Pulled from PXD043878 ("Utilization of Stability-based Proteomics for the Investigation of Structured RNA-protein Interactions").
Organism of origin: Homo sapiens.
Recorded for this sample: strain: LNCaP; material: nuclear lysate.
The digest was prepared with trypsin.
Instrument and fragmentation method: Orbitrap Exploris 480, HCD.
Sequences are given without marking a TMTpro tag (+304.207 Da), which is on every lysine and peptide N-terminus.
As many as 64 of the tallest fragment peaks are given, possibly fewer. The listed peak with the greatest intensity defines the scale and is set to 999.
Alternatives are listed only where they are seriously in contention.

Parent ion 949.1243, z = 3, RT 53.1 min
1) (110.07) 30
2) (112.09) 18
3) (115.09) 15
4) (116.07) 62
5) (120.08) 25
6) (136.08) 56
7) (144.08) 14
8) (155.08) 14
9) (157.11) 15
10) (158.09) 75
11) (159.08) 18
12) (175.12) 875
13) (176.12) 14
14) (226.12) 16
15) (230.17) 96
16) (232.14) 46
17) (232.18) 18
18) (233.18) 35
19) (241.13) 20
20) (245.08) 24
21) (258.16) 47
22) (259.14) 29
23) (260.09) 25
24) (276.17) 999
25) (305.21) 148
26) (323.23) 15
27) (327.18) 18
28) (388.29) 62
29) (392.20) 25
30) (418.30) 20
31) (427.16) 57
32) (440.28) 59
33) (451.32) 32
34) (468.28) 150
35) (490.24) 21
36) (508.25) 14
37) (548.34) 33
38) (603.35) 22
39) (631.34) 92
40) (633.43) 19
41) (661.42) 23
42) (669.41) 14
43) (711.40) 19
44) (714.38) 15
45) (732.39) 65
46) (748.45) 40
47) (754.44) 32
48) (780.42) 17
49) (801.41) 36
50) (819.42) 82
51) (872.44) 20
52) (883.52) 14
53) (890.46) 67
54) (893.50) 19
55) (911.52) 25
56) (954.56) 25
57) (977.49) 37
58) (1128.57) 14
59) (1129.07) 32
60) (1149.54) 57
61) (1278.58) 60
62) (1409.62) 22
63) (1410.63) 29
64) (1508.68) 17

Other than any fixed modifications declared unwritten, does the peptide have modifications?
Yes, this peptide has trioxidation on C17.

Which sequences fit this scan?
YYTSASGDEMVSLKDYC(+47.98)TR
Estimated probability: 90%

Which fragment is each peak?
112.09 -> imm R-NH3, 136.08 -> imm Y, 157.11 -> y1-H2O, 158.09 -> y1-NH3, 159.08 -> int SA, 175.12 -> y1, 245.08 -> int DE, 258.16 -> y2-H2O, 259.14 -> y2-NH3, 260.09 -> int SGD, 276.17 -> y2, 305.21 -> tag ion, 427.16 -> y3, 440.28 -> a1, 468.28 -> b1, 548.34 -> int KD, 603.35 -> a2, 631.34 -> b2, 633.43 -> int SLK, 661.42 -> int LKD, 711.40 -> int KDY, 714.38 -> b3-H2O, 732.39 -> b3, 748.45 -> int SLKD, 801.41 -> b4-H2O, 819.42 -> b4, 872.44 -> b5-H2O, 890.46 -> b5, 977.49 -> b6, 1128.57 -> b15++, 1129.07 -> b15++ 13C, 1149.54 -> b8, 1278.58 -> b9, 1409.62 -> b10, 1410.63 -> b10 13C, 1508.68 -> b11

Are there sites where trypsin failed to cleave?
1 (after K14).

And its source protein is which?
Heat shock protein HSP 90-alpha (HSP90AA1, P07900), residues 465 to 483.

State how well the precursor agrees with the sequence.
Expected m/z 949.1220; deviation +2.4 ppm.